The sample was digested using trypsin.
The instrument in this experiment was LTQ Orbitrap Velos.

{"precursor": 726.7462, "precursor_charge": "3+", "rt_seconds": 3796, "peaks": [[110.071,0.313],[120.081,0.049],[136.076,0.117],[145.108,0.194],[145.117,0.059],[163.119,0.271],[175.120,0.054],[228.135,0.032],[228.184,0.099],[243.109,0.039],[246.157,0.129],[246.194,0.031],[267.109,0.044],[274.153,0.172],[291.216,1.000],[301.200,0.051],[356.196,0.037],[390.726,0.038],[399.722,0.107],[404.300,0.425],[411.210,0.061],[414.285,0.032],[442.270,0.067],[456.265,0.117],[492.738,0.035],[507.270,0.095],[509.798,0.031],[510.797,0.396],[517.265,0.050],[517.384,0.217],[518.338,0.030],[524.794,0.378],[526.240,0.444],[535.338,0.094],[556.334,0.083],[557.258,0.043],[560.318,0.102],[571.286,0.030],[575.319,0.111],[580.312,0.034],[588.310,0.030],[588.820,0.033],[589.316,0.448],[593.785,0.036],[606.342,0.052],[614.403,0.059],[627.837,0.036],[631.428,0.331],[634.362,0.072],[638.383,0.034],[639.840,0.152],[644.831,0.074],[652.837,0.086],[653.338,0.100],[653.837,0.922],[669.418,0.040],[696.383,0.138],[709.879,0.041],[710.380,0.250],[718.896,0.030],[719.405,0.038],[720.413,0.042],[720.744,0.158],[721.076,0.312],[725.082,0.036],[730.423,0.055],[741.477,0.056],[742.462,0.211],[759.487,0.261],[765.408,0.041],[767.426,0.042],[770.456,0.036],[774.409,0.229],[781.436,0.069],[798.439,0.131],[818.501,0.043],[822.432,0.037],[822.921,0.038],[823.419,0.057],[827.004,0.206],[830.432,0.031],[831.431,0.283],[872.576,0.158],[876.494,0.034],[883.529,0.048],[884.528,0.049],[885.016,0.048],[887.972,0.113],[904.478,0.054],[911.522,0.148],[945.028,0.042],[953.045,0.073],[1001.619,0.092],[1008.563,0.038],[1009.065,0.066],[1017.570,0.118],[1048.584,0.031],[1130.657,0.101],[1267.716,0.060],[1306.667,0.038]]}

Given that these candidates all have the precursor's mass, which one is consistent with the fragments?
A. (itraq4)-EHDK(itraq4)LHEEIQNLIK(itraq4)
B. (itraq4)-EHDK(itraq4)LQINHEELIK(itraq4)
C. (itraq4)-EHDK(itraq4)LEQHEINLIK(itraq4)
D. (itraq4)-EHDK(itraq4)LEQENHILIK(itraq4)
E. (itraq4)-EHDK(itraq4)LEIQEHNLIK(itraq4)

The peptide is (itraq4)-EHDK(itraq4)LHEEIQNLIK(itraq4) (A).

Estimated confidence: 99%
Ion assignments:
291.216: y1
404.300: y2
517.384: y3
631.428: y4
759.487: y5
872.576: y6
1001.619: y7
1130.657: y8
1267.716: y9
634.362: y9++
827.004: y11++
953.045: y13++
274.153: b1
411.210: b2
526.240: b3
798.439: b4
399.722: b4++
911.522: b5
456.265: b5++
1048.584: b6
524.794: b6++
589.316: b7++
1306.667: b8
653.837: b8++
710.380: b9++
774.409: b10++
831.431: b11++
887.972: b12++
614.403: y4-NH3
742.462: y5-NH3
580.312: b7-H2O++
644.831: b8-H2O++
765.408: b10-H2O++
822.432: b11-H2O++
822.921: b11-NH3++
246.157: a1
883.529: a5
720.744: prec-H2O+++
721.076: prec-NH3+++
228.135: int. NL
243.109: int. QN
267.109: int. HE
356.196: int. IQN
110.071: immonium H
823.419: b11-NH3++ isotope
884.528: a5 isotope